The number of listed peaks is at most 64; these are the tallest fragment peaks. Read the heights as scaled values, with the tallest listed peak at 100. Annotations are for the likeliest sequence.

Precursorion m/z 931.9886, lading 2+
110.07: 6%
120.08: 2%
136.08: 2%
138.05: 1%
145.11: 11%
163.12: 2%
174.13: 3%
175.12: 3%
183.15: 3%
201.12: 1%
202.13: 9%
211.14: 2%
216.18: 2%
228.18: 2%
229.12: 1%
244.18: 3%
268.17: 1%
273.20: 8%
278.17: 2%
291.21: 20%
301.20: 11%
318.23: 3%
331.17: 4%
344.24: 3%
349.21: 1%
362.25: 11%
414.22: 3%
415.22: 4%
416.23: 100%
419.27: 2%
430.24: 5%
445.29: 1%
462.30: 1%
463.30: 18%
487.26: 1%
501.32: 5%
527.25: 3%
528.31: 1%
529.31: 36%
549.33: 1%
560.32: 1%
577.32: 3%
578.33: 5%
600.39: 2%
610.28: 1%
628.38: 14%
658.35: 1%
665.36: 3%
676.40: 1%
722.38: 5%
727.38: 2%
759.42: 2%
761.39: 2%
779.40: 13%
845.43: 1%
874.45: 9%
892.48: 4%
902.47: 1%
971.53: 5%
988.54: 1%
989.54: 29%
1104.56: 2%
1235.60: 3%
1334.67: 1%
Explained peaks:
291.21  y1
362.25  y2
463.30  y3
578.33  y4
665.36  y5
722.38  y6
779.40  y7
892.48  y8
989.54  y9
1104.56  y10
1235.60  y11
1334.67  y12
202.13  b1
301.20  b2
416.23  b3
529.31  b4
628.38  b5
759.42  b6
874.45  b7
344.24  y2-H2O
445.29  y3-H2O
560.32  y4-H2O
761.39  y7-H2O
971.53  y9-H2O
174.13  a1
273.20  a2
501.32  a4
183.15  PL-CO internal
201.12  DI-CO internal
211.14  PL internal
229.12  DI internal
268.17  PLG internal
527.25  PLGGSD internal
145.11  cleaved tag
Interpretation: [iTRAQ4plex]-GVDIVMDPLGGSDTAK[iTRAQ4plex], 99%
Mods: an iTRAQ 4-plex tag on the N-terminus and an iTRAQ 4-plex tag on K16 | Chemical formula: C74[13C]6H135N19[15N]2O27S | Calculated monoisotopic mass: 1861.9699 Da | Precursor mass error: -3.9 ppm | Bond coverage: 15 of 15 | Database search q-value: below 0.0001 | Residues whose order the peaks leave open: none

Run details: organism=Mus musculus. Conditions of this sample: material: sperm; itraq mix: Cmtm4 knockout and wild type. Enzymatic digestion was performed using trypsin. Instrument | Q Exactive.